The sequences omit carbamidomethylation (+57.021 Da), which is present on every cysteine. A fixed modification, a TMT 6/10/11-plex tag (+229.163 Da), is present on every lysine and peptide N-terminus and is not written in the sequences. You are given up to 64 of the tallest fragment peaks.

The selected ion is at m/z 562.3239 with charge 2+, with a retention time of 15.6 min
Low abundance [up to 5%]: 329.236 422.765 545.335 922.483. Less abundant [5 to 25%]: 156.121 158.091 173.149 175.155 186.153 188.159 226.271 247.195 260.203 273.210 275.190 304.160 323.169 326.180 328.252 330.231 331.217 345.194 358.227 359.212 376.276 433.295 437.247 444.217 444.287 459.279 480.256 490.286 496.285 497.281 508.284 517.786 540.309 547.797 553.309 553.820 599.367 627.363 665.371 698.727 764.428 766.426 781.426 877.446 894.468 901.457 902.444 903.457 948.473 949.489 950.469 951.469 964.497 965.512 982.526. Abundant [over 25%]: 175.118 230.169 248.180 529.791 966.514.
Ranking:
#1 QTPAPGPAR, highly likely, 95%
Modifications: only the fixed ones; Calculated monoisotopic mass: 1122.6348 Da; Share of listed intensity explained: 40%; Bonds covered: 4 of 8; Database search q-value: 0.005; Source protein: CCAAT/enhancer-binding protein delta (CEBPD, P49716); Organism: Homo sapiens; Residues the ladder does not order: P3-A4, P5-A8
Peak assignments:
175.118  y1 +R
497.281  y5
665.371  y7 +PA
766.426  y8 +T
358.227  b1 +Q
459.279  b2 +T
627.363  b4 +PA
158.091  y1-NH3
326.180  y3-NH3
480.256  y5-NH3
330.231  a1
599.367  a4
323.169  int(PAPG)
230.169  intact tag

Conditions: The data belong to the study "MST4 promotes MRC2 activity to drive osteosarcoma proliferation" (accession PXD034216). Sample source (organism): Homo sapiens. Experimental condition: strain: SaOS-2; material: osteosarcoma cells; tmt mix: MST4 overexpression and empty vector control, three replicates each. Enzyme: trypsin. Fragmentation: HCD; instrument: Orbitrap Fusion.